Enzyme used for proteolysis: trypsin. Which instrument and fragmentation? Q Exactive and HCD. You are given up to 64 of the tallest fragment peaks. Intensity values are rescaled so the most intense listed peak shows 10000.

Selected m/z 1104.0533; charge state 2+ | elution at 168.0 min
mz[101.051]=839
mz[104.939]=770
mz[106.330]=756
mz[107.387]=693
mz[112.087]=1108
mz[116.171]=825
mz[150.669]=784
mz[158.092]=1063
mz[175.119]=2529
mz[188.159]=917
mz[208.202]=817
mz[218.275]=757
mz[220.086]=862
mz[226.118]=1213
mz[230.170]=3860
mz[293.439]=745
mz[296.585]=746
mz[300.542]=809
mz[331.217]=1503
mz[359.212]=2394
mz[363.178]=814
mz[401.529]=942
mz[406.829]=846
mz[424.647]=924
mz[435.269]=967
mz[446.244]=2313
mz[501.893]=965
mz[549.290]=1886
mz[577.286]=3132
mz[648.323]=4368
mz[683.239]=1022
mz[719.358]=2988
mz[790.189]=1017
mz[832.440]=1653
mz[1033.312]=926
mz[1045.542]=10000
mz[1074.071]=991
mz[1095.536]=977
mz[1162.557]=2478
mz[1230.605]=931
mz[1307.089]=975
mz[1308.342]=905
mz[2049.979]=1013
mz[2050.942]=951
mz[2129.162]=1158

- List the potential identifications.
  (+229.16)-ESMAALQSDPQQQELFR
Probability: 99%

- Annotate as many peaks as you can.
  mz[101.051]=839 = unknown
mz[104.939]=770 = unknown
mz[106.330]=756 = unknown
mz[107.387]=693 = unknown
mz[112.087]=1108 = immonium R-NH3
mz[116.171]=825 = unknown
mz[150.669]=784 = unknown
mz[158.092]=1063 = y1-NH3
mz[175.119]=2529 = y1
mz[188.159]=917 = unknown
mz[208.202]=817 = unknown
mz[218.275]=757 = unknown
mz[220.086]=862 = unknown
mz[226.118]=1213 = internal PQ
mz[230.170]=3860 = intact tag
mz[293.439]=745 = unknown
mz[296.585]=746 = unknown
mz[300.542]=809 = unknown
mz[331.217]=1503 = a1
mz[359.212]=2394 = b1
mz[363.178]=814 = unknown
mz[401.529]=942 = unknown
mz[406.829]=846 = unknown
mz[424.647]=924 = unknown
mz[435.269]=967 = y3
mz[446.244]=2313 = b2
mz[501.893]=965 = unknown
mz[549.290]=1886 = a3
mz[577.286]=3132 = b3
mz[648.323]=4368 = b4
mz[683.239]=1022 = unknown
mz[719.358]=2988 = b5
mz[790.189]=1017 = unknown
mz[832.440]=1653 = b6
mz[1033.312]=926 = unknown
mz[1045.542]=10000 = y8
mz[1074.071]=991 = unknown
mz[1095.536]=977 = parent-NH3++
mz[1162.557]=2478 = b9
mz[1230.605]=931 = unknown
mz[1307.089]=975 = unknown
mz[1308.342]=905 = unknown
mz[2049.979]=1013 = unknown
mz[2050.942]=951 = unknown
mz[2129.162]=1158 = unknown

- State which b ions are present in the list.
  b1, b2, b3, b4, b5, b6 and b9.

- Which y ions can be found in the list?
  y1, y3 and y8.

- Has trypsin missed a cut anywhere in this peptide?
  None present.

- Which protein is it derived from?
  Very long-chain specific acyl-CoA dehydrogenase, mitochondrial (ACADVL, G1TLK9), residues 615 to 631.